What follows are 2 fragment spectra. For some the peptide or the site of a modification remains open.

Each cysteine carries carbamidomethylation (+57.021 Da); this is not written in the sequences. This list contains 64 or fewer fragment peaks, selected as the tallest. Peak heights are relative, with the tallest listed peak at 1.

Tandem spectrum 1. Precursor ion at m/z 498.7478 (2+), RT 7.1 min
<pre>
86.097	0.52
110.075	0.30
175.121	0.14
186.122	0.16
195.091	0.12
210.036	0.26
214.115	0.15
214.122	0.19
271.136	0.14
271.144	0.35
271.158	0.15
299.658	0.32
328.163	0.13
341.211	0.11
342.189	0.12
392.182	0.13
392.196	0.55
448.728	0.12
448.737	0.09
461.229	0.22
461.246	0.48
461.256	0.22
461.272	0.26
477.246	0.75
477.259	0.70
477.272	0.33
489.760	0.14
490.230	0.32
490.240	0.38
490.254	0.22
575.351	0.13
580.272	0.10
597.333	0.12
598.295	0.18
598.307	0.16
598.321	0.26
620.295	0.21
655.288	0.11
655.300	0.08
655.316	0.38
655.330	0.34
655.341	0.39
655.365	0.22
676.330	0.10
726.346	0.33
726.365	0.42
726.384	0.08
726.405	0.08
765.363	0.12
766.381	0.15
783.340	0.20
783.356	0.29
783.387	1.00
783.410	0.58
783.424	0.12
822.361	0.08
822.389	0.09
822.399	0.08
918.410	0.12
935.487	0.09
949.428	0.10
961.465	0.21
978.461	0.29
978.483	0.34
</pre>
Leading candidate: (+43.01)-GLGAGHGTQR
Probability: 80%
Explained peaks: 175.121 y1, 461.246 y4, 598.307 y5, 299.658 y5^2, 655.330 y6, 328.163 y6^2, 726.365 y7, 783.387 y8, 392.196 y8^2, 448.737 y9^2, 214.122 b2, 271.144 b3, 822.389 b9, 765.363 y8-H2O, 186.122 a2, 490.240 precursor-NH3^2, 86.097 immonium L/I

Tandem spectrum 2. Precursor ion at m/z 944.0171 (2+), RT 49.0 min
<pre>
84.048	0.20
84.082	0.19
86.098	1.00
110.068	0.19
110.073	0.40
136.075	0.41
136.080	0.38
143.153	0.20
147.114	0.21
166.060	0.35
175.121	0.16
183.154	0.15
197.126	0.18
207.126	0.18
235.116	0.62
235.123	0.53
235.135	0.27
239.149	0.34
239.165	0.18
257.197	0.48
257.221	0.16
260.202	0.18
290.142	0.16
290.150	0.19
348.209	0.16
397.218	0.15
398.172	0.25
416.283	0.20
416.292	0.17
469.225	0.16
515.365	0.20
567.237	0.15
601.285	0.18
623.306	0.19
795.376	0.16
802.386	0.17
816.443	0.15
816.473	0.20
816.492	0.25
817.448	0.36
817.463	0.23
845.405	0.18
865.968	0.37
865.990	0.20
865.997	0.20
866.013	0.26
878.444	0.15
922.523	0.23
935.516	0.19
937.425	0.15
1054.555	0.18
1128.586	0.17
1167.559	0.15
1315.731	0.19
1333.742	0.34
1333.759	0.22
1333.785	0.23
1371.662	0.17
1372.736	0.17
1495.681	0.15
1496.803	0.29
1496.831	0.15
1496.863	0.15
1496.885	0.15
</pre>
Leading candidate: (+43.01)-LPHYAGYLIATEVGVLK
Probability: 70%
Explained peaks: 147.114 y1, 260.202 y2, 416.283 y4, 515.365 y5, 816.492 y8, 1333.785 y13, 1496.831 y14, 817.448 y15^2, 865.968 y16^2, 845.405 b7, 935.516 precursor-NH3^2, 469.225 PHYA internal, 84.082 immonium K-NH3, 86.098 immonium L/I, 110.073 immonium H, 136.075 immonium Y

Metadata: Origin (species): Streptomyces globisporus. The sample: material: mycelium; setting: rhizosphere isolate of wild medicinal plants; medium: ISP-4 broth; time: 3 days growth; extract: intracellular proteins, tryptic digest. The proteins were cleaved with trypsin. MS used: TripleTOF 5600.